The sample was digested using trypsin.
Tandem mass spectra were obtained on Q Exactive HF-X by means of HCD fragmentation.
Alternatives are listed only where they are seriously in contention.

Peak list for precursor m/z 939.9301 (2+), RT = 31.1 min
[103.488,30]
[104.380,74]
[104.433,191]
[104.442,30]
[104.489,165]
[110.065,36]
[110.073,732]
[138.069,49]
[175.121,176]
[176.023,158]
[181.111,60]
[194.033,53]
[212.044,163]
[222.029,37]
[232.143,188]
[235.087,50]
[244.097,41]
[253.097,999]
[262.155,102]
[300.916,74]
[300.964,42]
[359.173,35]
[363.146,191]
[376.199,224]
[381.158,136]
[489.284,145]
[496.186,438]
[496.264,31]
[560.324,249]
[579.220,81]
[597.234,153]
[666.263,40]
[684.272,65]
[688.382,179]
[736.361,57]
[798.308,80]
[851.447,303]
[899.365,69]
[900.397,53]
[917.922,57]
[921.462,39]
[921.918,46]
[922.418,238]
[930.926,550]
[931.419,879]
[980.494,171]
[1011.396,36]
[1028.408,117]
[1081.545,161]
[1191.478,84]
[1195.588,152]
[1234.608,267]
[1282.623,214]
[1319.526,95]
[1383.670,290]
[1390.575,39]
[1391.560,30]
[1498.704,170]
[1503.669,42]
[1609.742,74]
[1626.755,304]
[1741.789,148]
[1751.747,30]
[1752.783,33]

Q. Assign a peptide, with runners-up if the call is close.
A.
1. HDQDTSNTEYQALNSR, probability 99%

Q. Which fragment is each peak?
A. {"110.073": "H immonium", "175.121": "y1+", "235.087": "b2-H2O+", "244.097": "DQ internal", "253.097": "b2+", "262.155": "y2+", "359.173": "y3-NH3+", "363.146": "b3-H2O+", "376.199": "y3+", "381.158": "b3+", "489.284": "y4+", "496.186": "b4+", "560.324": "y5+", "579.220": "b5-H2O+", "597.234": "b5+", "666.263": "b6-H2O+", "684.272": "b6+", "688.382": "y6+", "798.308": "b7+", "851.447": "y7+", "899.365": "b8+", "930.926": "prec-H2O++", "931.419": "prec-NH3++", "980.494": "y8+", "1028.408": "b9+", "1081.545": "y9+", "1191.478": "b10+", "1195.588": "y10+", "1282.623": "y11+", "1319.526": "b11+", "1383.670": "y12+", "1390.575": "b12+", "1498.704": "y13+", "1503.669": "b13+", "1609.742": "y14-NH3+", "1626.755": "y14+", "1741.789": "y15+"}

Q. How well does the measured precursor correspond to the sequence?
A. The mass error is +16.8 ppm, as the calculated m/z is 939.9143.